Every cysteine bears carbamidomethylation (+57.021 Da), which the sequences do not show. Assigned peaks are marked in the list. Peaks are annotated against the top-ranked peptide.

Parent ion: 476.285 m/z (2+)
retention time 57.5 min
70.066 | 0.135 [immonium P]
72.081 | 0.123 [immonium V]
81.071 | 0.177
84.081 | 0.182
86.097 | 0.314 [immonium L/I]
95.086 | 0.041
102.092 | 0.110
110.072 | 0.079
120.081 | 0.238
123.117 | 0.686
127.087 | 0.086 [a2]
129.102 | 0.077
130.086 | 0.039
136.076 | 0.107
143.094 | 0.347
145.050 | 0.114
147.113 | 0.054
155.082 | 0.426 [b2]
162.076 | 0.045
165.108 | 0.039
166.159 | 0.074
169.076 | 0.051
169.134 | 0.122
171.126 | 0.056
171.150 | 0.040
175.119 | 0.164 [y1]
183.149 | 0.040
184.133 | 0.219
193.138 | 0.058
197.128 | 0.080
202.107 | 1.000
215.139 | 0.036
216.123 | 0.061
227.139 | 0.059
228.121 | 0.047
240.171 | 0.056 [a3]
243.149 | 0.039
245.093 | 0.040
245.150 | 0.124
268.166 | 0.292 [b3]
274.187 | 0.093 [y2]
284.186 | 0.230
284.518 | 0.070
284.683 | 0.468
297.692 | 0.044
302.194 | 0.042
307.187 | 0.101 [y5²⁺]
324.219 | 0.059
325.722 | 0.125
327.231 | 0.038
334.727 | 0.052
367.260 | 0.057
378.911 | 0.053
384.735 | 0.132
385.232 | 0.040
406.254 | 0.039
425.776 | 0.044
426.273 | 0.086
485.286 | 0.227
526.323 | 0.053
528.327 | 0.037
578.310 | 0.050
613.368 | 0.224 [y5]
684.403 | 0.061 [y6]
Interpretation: [Delta:H(2)C(2)]-AGLAPLEVR 80%
Measured neutral mass: 950.555 Da

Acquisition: Sample organism: Mus musculus. Sample details: strain: C57BL/6; material: jejunum enterocytes. Digest: trypsin. The data were collected using HCD fragmentation.